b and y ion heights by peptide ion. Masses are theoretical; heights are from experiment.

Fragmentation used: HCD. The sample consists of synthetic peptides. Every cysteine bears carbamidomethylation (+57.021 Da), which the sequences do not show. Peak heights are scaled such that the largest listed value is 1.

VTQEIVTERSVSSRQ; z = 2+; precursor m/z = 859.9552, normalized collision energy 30
```text
	147.0764 0.111 [y1]
	201.1234 0.074 [b2]
	329.1819 0.056 [b3]
	390.2096 0.074 [y3]
	410.2252 0.222 [y7^2]
	458.2245 0.426 [b4]
	477.2416 0.148 [y4]
	571.3086 0.296 [b5]
	631.3466 0.759 [y11^2]
	663.3420 0.241 [y6]
	670.3770 0.074 [b6]
	759.8972 0.074 [y13^2]
	786.9207 1.000 [b14^2]
	810.4210 0.074 [y14^2]
	819.4431 0.259 [y7]
	1056.5684 0.111 [b9]
	1242.6688 0.093 [b11]
	1416.7329 0.074 [b13]
```

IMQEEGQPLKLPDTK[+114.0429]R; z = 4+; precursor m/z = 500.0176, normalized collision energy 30
```text
	175.1190 0.070 [y1]
	245.1318 0.100 [b2]
	259.6559 0.020 [y3^2]
	365.6957 0.160 [y5^2]
	373.1904 0.100 [b3]
	394.5715 0.240 [y9^3]
	417.2568 0.030 [y2]
	422.2378 0.020 [y6^2]
	486.2853 0.170 [y7^2]
	502.2330 0.100 [b4]
	518.3045 0.160 [y3]
	542.8273 0.110 [y8^2]
	591.3537 0.920 [y9^2]
	631.2756 0.080 [b5]
	633.3315 0.060 [y4]
	634.3394 0.020 [b11^2]
	683.8937 0.070 [y11^2]
	688.2971 0.050 [b6]
	730.3842 1.000 [y5]
	748.4150 0.060 [y12^2]
	812.9363 0.070 [y13^2]
	816.3557 0.020 [b7]
	843.4683 0.310 [y6]
	876.9656 0.030 [y14^2]
	971.5632 0.130 [y7]
	1084.6473 0.020 [y8]
```

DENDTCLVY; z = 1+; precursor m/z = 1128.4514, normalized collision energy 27
```text
	245.0768 0.170 [b2]
	359.1198 0.170 [b3]
	474.1467 0.450 [b4]
	554.2643 0.100 [y4]
	575.1943 0.710 [b5]
	735.2250 0.520 [b6]
	848.3091 1.000 [b7]
	947.3775 0.400 [b8]
```

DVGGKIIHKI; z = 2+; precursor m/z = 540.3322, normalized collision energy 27
```text
	132.1019 0.020 [y1]
	215.1026 0.130 [b2]
	260.1969 0.280 [y2]
	272.1241 0.040 [b3]
	329.1456 0.020 [b4]
	397.2558 0.130 [y3]
	404.7738 0.030 [y7^2]
	410.7374 0.020 [b8^2]
	433.2845 0.440 [y8^2]
	457.2405 0.030 [b5]
	474.7849 1.000 [b9^2]
	482.8188 0.310 [y9^2]
	510.3398 0.060 [y4]
	570.3246 0.060 [b6]
	623.4239 0.080 [y5]
	683.4086 0.110 [b7]
	751.5189 0.020 [y6]
	808.5403 0.040 [y7]
	820.4676 0.310 [b8]
	865.5618 0.380 [y8]
```